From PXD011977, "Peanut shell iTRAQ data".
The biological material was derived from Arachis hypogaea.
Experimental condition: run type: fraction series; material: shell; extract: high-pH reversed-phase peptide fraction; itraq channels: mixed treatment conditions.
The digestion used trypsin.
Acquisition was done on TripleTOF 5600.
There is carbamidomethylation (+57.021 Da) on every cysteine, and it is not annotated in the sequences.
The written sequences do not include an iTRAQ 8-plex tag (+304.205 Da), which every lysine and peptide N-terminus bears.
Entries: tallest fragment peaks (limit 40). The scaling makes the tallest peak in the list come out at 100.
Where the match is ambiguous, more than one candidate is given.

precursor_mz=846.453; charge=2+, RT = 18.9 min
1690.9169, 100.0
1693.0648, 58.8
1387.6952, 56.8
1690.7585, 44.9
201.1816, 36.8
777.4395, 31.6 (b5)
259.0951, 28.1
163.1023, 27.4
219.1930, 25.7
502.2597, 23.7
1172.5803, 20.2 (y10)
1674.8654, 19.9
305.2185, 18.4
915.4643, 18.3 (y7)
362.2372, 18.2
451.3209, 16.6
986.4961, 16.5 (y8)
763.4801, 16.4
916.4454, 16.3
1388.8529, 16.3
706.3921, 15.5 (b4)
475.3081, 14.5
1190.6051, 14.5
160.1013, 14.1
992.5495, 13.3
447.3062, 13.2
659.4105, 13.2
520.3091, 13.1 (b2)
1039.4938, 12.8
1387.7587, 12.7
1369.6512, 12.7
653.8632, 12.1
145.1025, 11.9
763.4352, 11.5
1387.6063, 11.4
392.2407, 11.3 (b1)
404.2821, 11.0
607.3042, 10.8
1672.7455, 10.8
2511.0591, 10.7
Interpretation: SQSVAPPQWTMR, high, 90%
Modifications: only the fixed ones
Share of listed intensity explained: 15%
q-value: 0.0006
Protein: Exocyst complex component Sec3 PIP2-binding N-terminal domain-containing protein (Ahy_B06g086057, A0A444YWN3)
Precursor neutral mass: 1690.891 Da
Residues whose order the peaks leave open: S3-V4, P6-R12